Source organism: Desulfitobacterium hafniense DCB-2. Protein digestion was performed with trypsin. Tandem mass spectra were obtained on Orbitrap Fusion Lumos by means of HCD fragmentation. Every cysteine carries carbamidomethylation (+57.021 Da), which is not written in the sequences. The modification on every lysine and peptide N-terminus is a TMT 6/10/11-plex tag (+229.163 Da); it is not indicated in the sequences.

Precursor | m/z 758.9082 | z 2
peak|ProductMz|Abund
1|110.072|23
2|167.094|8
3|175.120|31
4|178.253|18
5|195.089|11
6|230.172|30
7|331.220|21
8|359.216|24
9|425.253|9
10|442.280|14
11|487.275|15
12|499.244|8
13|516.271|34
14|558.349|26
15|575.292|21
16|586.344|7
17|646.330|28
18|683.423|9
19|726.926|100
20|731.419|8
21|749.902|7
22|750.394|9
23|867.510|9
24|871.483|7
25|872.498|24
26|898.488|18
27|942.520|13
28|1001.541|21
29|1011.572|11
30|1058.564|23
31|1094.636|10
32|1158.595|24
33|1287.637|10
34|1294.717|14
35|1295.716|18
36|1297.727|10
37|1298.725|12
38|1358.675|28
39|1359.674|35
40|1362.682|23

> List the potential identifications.
ESEALLEGHFR
Confidence in the match: very strong

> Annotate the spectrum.
m/z 175.120: y1
m/z 516.271: y4
m/z 871.483: y7
m/z 942.520: y8
m/z 1158.595: y10
m/z 359.216: b1
m/z 575.292: b3
m/z 646.330: b4
m/z 872.498: b6
m/z 1001.541: b7
m/z 1058.564: b8
m/z 499.244: y4-NH3
m/z 331.220: a1
m/z 749.902: precursor-H2O²⁺
m/z 750.394: precursor-NH3²⁺
m/z 167.094: GH-CO internal
m/z 195.089: GH internal
m/z 110.072: immonium H
m/z 230.172: cleaved tag

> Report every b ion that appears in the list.
b1, b3, b4, b6, b7 and b8.

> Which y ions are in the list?
y1, y4, y7, y8 and y10.

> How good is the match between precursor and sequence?
Calc. m/z 758.9015, error +8.8 ppm.